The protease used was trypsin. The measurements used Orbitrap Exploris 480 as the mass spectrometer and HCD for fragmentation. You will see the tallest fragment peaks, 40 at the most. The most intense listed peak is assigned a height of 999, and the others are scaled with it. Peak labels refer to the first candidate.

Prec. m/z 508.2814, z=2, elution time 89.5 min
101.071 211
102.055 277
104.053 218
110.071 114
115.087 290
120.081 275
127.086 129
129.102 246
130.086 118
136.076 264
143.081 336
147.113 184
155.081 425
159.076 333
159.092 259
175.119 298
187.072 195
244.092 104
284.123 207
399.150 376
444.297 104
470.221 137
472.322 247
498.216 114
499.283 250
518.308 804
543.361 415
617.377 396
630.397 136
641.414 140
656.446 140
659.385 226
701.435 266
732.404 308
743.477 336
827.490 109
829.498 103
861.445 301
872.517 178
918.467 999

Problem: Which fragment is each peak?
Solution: 147.113: y_1; 630.397: y_5; 701.435: y_6; 829.498: y_7; 187.072: b_2; 129.102: y_1-H2O; 130.086: y_1-NH3; 159.076: a_2; 101.071: Q immonium; 159.092: W immonium

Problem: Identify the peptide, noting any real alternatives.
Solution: DAQAAWLLK
P(correct): 99%
Next best: none found
Probably mixed in: AAESLAALLR, charge 2, m/z 507.80; its peaks: 143.081: b_2; 175.119: y_1; 472.322: y_4; 543.361: y_5; 656.446: y_6; 743.477: y_7; 872.517: y_8